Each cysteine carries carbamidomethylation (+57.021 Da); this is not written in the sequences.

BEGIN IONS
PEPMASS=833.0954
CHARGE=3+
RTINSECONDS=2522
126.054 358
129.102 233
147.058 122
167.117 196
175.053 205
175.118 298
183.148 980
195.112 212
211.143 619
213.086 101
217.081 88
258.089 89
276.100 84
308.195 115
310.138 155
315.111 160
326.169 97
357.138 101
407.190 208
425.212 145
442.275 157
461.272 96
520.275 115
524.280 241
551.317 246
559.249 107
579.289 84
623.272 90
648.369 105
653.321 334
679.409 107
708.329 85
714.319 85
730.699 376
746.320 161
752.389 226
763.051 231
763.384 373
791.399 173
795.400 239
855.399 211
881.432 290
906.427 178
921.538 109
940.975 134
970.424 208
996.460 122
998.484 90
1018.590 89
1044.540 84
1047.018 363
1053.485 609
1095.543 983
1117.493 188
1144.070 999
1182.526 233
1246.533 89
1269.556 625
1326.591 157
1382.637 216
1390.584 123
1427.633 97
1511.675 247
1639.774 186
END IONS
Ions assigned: 175.118 y1 +R, 425.212 y3 +YS, 524.280 y4 +V, 653.321 y5 +E, 752.389 y6 +V, 881.432 y7 +E, 996.460 y8 +D, 1053.485 y9 +G, 1182.526 y10 +E, 1269.556 y11 +S, 1382.637 y12 +I, 1511.675 y13 +E, 1639.774 y14 +K, 940.975 y16++ +IK, 998.484 y17++ +D, 1047.018 y18++ +P, 1095.543 y19++ +P, 730.699 y19+++, 1144.070 y20++ +P, 763.051 y20+++, 795.400 y21+++ +P, 211.143 b2 +LP, 308.195 b3 +P, 183.148 a2, 167.117 int(PP-CO), 195.112 int(PP), 213.086 int(PD), 217.081 int(SE), 310.138 int(PPD), 326.169 int(PDI), 407.190 int(PPPD), 520.275 int(PPPDI), 551.317 int(PPDIK), 648.369 int(PPPDIK), 679.409 int(PPDIKK), 763.384 y20+++ M+1
Best hit: LPPPPDIKKEISEGDEVEVYSR (99%)
Elemental formula: C111H177N27O38
Monoisotopic mass: 2496.2748 Da
Error: -4.2 ppm
Matched intensity: 74%

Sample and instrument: The sample was prepared from Homo sapiens. Sample details: clinical group: histologically normal; time: fetal; material: testis; extract: basic reversed-phase peptide fractionation; method: basic reversed-phase fractionation, LTQ Orbitrap Elite; fraction: 24. Proteolysis: trypsin. Peptide fragmentation: HCD.